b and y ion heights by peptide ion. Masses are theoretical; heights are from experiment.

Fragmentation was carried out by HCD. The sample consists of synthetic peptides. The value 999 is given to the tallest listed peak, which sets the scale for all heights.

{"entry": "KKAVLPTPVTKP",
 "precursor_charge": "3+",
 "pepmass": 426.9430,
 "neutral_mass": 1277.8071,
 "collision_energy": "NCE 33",
 "ms2": [[116.071, 539, "y1"], [129.102, 999, "b2(2+)"], [214.155, 10, "b4(2+)"], [244.166, 160, "y2"], [257.197, 210, "b2"], [270.697, 30, "b5(2+)"], [271.171, 539, "y5(2+)"], [319.223, 180, "b6(2+)"], [328.234, 40, "b3"], [345.213, 160, "y3"], [369.747, 50, "b7(2+)"], [370.221, 30, "y7(2+)"], [427.303, 110, "b4"], [444.282, 180, "y4"], [540.387, 430, "b5"], [541.334, 490, "y5"], [582.379, 20, "b11(2+)"], [637.440, 10, "b6"], [642.382, 50, "y6"], [738.487, 70, "b7"], [739.435, 40, "y7"]]}

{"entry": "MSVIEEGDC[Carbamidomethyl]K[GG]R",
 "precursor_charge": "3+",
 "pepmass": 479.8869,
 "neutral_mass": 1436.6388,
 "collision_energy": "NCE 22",
 "ms2": [[175.119, 30, "y1"], [219.080, 200, "b2"], [289.147, 20, "y3(2+)"], [318.148, 60, "b3"], [346.661, 30, "y4(2+)"], [375.172, 60, "y5(2+)"], [417.257, 40, "y2"], [431.232, 30, "b4"], [439.693, 70, "y6(2+)"], [504.214, 190, "y7(2+)"], [560.275, 30, "b5"], [560.756, 579, "y8(2+)"], [577.287, 70, "y3"], [610.290, 539, "y9(2+)"], [653.806, 999, "y10(2+)"], [692.314, 40, "y4"], [749.336, 160, "y5"], [878.378, 130, "y6"], [1007.421, 140, "y7"], [1120.505, 30, "y8"]]}

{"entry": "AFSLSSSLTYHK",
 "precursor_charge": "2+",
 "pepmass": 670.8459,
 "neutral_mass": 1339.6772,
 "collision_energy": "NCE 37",
 "ms2": [[147.113, 180, "y1"], [219.113, 999, "b2"], [284.172, 879, "y2"], [306.145, 659, "b3"], [419.229, 20, "b4"], [447.235, 380, "y3"], [461.735, 50, "y8(2+)"], [548.283, 370, "y4"], [561.793, 30, "y10(2+)"], [593.293, 20, "b6"], [661.367, 150, "y5"], [748.399, 260, "y6"], [835.431, 360, "y7"], [922.463, 959, "y8"], [1035.547, 210, "y9"], [1122.579, 380, "y10"]]}

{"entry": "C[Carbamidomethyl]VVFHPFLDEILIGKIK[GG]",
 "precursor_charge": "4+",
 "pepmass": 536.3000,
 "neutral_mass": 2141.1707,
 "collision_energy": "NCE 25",
 "ms2": [[260.106, 90, "b2"], [261.156, 50, "y1"], [336.724, 270, "y5(2+)"], [359.175, 20, "b3"], [374.240, 50, "y2"], [393.266, 80, "y6(2+)"], [502.335, 150, "y3"], [558.271, 100, "b9(2+)"], [559.356, 929, "y4"], [622.792, 999, "b10(2+)"], [643.302, 40, "b5"], [672.440, 799, "y5"], [679.334, 390, "b11(2+)"], [735.876, 80, "b12(2+)"], [785.524, 170, "y6"], [1000.507, 30, "b8"], [1244.577, 400, "b10"], [1357.661, 90, "b11"]]}

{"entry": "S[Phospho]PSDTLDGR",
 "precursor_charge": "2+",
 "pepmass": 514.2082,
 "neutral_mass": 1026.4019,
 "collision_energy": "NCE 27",
 "ms2": [[175.119, 100, "y1"], [232.140, 999, "y2"], [265.058, 270, "b2"], [347.167, 260, "y3"], [352.090, 50, "b3"], [430.709, 380, "y8(2+)"], [460.251, 330, "y4"], [467.117, 30, "b4"], [561.299, 529, "y5"], [676.326, 719, "y6"], [763.358, 370, "y7"]]}

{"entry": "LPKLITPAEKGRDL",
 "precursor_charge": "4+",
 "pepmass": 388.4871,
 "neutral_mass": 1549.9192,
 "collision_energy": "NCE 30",
 "ms2": [[132.102, 20, "y1"], [211.144, 20, "b2"], [294.677, 50, "y5(2+)"], [295.831, 90, "y8(3+)"], [339.239, 130, "b3"], [359.198, 20, "y6(2+)"], [394.717, 130, "y7(2+)"], [443.243, 999, "y8(2+)"], [447.601, 70, "y12(3+)"], [452.323, 100, "b4"], [460.251, 200, "y4"], [473.949, 40, "b13(3+)"], [479.952, 250, "y13(3+)"], [493.767, 270, "y9(2+)"], [550.309, 120, "y10(2+)"], [565.407, 40, "b5"], [588.346, 190, "y5"], [606.851, 250, "y11(2+)"], [670.898, 150, "y12(2+)"], [717.389, 200, "y6"], [788.426, 170, "y7"], [885.479, 200, "y8"], [986.527, 60, "y9"], [1099.611, 20, "y10"]]}

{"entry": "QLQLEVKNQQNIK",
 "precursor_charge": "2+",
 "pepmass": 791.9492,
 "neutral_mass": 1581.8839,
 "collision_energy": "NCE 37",
 "ms2": [[147.113, 413, "y1"], [242.150, 956, "b2"], [260.197, 282, "y2"], [370.208, 803, "b3"], [374.240, 326, "y3"], [436.751, 65, "y7(2+)"], [486.285, 65, "y8(2+)"], [502.298, 195, "y4"], [607.349, 65, "y10(2+)"], [612.335, 239, "b5"], [630.357, 304, "y5"], [727.920, 43, "y12(2+)"], [744.400, 760, "y6"], [872.495, 999, "y7"], [953.541, 43, "b8"], [971.563, 695, "y8"], [1100.606, 630, "y9"], [1213.690, 434, "y10"], [1341.749, 152, "y11"]]}

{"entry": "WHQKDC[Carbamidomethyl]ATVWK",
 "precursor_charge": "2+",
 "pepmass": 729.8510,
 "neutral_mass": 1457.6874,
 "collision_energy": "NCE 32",
 "ms2": [[147.113, 200, "y1"], [324.146, 999, "b2"], [333.192, 589, "y2"], [432.261, 80, "y3"], [452.204, 260, "b3"], [463.701, 20, "b7(2+)"], [514.224, 60, "b8(2+)"], [533.308, 50, "y4"], [563.759, 60, "b9(2+)"], [568.282, 30, "y9(2+)"], [580.299, 20, "b4"], [604.345, 30, "y5"], [636.811, 490, "y10(2+)"], [656.798, 40, "b10(2+)"], [695.326, 40, "b5"], [764.376, 110, "y6"], [855.357, 20, "b6"], [879.403, 140, "y7"], [926.394, 40, "b7"], [1007.498, 240, "y8"], [1027.441, 70, "b8"], [1126.510, 200, "b9"], [1135.556, 370, "y9"], [1272.615, 20, "y10"], [1312.589, 40, "b10"]]}

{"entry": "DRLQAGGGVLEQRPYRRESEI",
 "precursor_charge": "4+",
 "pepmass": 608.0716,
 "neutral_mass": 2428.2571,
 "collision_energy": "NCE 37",
 "ms2": [[132.102, 166, "y1"], [257.143, 250, "b4(2+)"], [272.135, 250, "b2"], [292.661, 83, "b5(2+)"], [385.219, 333, "b3"], [445.237, 749, "y10(3+)"], [488.251, 166, "y11(3+)"], [513.278, 749, "b4"], [525.272, 166, "y8(2+)"], [525.946, 250, "y12(3+)"], [584.315, 250, "b5"], [596.983, 166, "y15(3+)"], [615.990, 250, "y16(3+)"], [633.320, 83, "y5"], [639.669, 333, "y17(3+)"], [641.337, 250, "b6"], [667.352, 250, "y10(2+)"], [682.356, 166, "y18(3+)"], [698.358, 166, "b7"], [720.050, 83, "y19(3+)"], [731.873, 416, "y11(2+)"], [755.379, 999, "b8"], [788.416, 500, "y12(2+)"], [789.421, 166, "y6"], [854.448, 416, "b9"], [894.971, 166, "y15(2+)"], [923.482, 250, "y16(2+)"], [959.000, 83, "y17(2+)"], [1096.575, 166, "b11"]]}

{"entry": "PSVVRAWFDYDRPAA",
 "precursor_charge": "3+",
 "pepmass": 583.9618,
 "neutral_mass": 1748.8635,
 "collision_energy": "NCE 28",
 "ms2": [[185.092, 130, "b2"], [258.145, 20, "y3"], [270.169, 10, "b5(2+)"], [284.160, 30, "b3"], [346.672, 10, "y6(2+)"], [398.727, 60, "b7(2+)"], [414.246, 50, "y4"], [472.261, 40, "b8(2+)"], [477.719, 10, "y8(2+)"], [529.273, 60, "y5"], [529.775, 100, "b9(2+)"], [610.367, 10, "b6"], [668.820, 10, "b11(2+)"], [684.328, 40, "y11(2+)"], [692.336, 130, "y6"], [733.862, 200, "y12(2+)"], [746.870, 20, "b12(2+)"], [783.397, 440, "y13(2+)"], [796.446, 50, "b7"], [807.363, 110, "y7"], [826.913, 999, "y14(2+)"], [943.515, 10, "b8"], [954.432, 40, "y8"], [1058.542, 10, "b9"]]}